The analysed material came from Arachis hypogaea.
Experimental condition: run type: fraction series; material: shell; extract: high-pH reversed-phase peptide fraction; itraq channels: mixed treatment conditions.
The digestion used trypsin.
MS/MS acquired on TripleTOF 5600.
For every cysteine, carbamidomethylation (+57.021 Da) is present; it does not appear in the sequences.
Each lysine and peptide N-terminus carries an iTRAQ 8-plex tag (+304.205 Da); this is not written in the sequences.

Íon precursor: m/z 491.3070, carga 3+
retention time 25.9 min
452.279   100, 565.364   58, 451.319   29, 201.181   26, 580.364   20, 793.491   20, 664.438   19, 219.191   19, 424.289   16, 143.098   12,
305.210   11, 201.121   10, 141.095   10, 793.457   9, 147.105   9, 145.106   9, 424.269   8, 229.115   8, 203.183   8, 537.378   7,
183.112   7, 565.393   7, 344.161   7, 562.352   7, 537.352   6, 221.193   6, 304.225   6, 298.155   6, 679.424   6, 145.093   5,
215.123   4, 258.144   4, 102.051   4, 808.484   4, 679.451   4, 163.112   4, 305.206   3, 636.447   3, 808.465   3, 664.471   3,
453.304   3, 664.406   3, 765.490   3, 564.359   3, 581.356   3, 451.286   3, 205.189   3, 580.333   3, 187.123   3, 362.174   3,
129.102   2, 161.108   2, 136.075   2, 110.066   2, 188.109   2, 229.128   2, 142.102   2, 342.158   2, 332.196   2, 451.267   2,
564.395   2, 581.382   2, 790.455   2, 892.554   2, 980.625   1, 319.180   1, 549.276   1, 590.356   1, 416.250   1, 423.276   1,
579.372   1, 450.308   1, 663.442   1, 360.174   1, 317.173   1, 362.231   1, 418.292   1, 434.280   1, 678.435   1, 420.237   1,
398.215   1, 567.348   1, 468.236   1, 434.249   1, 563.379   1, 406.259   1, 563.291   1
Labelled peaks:
  424.29 a(1)
  451.32 y(1)
  452.28 b(1)
  537.38 a(2)
  562.35 y(2)-H2O
  565.36 b(2)
  580.36 y(2)
  636.45 a(3)
  664.44 b(3)
  679.42 y(3)
  790.46 y(4)-H2O
  793.49 b(4)
  808.47 y(4)
  892.55 b(5)
Best candidate: FIVEVEK (50%); or FLVEVEK (50%)
Mass alone cannot separate the I and L versions.
Measured neutral mass: 1470.899 Da